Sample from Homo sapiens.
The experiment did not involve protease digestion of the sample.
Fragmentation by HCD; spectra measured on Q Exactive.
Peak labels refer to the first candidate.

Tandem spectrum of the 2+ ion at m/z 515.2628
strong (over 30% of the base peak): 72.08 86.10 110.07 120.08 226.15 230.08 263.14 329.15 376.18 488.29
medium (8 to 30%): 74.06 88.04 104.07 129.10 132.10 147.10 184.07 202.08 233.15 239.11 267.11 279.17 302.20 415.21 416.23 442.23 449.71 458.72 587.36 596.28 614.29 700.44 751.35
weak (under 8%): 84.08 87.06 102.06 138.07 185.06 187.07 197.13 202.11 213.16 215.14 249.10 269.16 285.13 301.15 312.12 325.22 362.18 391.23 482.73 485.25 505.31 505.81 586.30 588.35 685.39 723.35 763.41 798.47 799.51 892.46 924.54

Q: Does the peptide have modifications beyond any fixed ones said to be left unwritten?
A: Negative.

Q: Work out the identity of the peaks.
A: 132.10 [y1 +L], 279.17 [y2 +F], 416.23 [y3 +H], 763.41 [y6 +FTV], 892.46 [y7 +E], 267.11 [b2 +HE], 614.29 [b5 +FTV], 751.35 [b6 +H], 376.18 [b6(2+)], 449.71 [b7(2+) +F], 249.10 [b2-H2O], 596.28 [b5-H2O], 239.11 [a2], 586.30 [a5], 723.35 [a6], 285.13 [internal-HF], 485.25 [internal-FTVH], 72.08 [imm. V], 74.06 [imm. T], 86.10 [imm. L/I], 102.06 [imm. E], 110.07 [imm. H], 120.08 [imm. F]

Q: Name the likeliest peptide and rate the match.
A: HEFTVHFL - very strong, 99%

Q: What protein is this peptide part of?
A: Uncharacterized protein C5orf34 (C5orf34, Q96MH7), residues 141 to 148.

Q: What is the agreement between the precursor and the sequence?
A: Theoretical m/z = 515.2613, thus error = +3.0 ppm.

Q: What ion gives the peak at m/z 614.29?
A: m/z 614.29 is due to b5, that is, the first 5 residues (HEFTV), charge 1+.

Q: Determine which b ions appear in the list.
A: b2, b5, b6 and b7.